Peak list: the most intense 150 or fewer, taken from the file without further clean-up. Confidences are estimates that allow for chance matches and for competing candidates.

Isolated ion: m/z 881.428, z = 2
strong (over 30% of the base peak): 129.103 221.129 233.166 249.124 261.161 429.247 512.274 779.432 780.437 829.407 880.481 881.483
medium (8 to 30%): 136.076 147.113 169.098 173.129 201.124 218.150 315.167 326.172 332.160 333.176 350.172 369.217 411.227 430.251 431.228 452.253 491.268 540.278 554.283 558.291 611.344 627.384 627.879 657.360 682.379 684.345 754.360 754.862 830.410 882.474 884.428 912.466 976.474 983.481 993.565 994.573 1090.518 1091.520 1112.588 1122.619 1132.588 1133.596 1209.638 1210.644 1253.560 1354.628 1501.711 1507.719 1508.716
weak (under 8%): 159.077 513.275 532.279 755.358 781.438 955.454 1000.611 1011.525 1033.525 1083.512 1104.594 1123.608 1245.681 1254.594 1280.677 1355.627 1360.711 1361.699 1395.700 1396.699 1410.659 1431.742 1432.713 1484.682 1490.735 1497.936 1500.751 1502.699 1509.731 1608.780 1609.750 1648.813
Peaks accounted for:
y1: 147.113
y4: 429.247
y5: 558.291
y6: 657.360
y8: 829.407
y9: 976.474
y10: 1090.518
y12: 1354.628
y13: 1501.711
b2: 261.161
y1-18: 129.103
y3-17: 315.167
y5-18: 540.278
y13-17: 1484.682
b4-18: 491.268
a2: 233.166
internal-VEP: 326.172
imm. Y: 136.076
y4 iso1: 430.251
y8 iso1: 830.410
y10 iso1: 1091.520
y12 iso1: 1355.627
Candidate: LFFTYNFGDVEPQGK
Match probability: 0.99
Mods: none | Theoretical neutral mass: 1760.8410 Da | Intensity explained: 31% | Backbone bonds with an ion: 9 of 14 | Source protein: High molecular weight rhoptry protein 3 (RhopH3, Q8I395) | Organism: Plasmodium falciparum

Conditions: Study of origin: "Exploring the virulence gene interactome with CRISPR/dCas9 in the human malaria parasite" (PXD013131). Biological source: Plasmodium falciparum 3D7. The study identifies proteins associated with var virulence gene regulatory elements in Plasmodium falciparum by targeting a tagged, catalytically inactive Cas9 to var promoters or introns, cross-linking, and immunoprecipitating chromatin for label-free proteomics. A non-targeted dCas9 strain served as background control, with replicate immunoprecipitations per strain. Recorded for this sample: strain: 3D7. The peptides result from digestion with trypsin. Fragmentation was carried out by HCD, with Q Exactive HF-X as the instrument.